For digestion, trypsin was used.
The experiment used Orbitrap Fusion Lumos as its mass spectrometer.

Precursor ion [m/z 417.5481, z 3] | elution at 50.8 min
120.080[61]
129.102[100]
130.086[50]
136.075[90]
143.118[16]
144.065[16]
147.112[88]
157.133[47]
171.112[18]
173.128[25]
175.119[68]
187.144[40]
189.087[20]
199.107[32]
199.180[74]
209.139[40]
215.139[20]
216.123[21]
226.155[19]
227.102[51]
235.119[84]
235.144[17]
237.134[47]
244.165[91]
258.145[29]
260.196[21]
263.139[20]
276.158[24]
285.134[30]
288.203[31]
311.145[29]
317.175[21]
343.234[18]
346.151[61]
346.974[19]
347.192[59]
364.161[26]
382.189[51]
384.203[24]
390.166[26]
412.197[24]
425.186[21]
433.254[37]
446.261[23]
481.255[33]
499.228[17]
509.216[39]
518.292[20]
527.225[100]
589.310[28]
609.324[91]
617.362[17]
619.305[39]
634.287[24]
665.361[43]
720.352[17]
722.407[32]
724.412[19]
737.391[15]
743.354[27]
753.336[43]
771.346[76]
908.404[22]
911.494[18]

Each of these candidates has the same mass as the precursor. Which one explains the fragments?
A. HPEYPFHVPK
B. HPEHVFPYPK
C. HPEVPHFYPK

HPEYPFHVPK, candidate A.

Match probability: 99%
Peak identities:
  120.080 immonium F
  129.102 y1-18
  130.086 y1-17
  136.075 immonium Y
  147.112 y1
  226.155 y2-18
  235.119 b2
  244.165 y2
  343.234 y3
  346.151 b3-18
  364.161 b3
  382.189 PFH internal
  384.203 FHV internal
  390.166 PEY internal
  481.255 PFHV internal
  499.228 a4
  509.216 b4-18
  527.225 b4
  634.287 PEYPF internal
  724.412 y6
  743.354 a6
  753.336 b6-18
  771.346 b6
  908.404 b7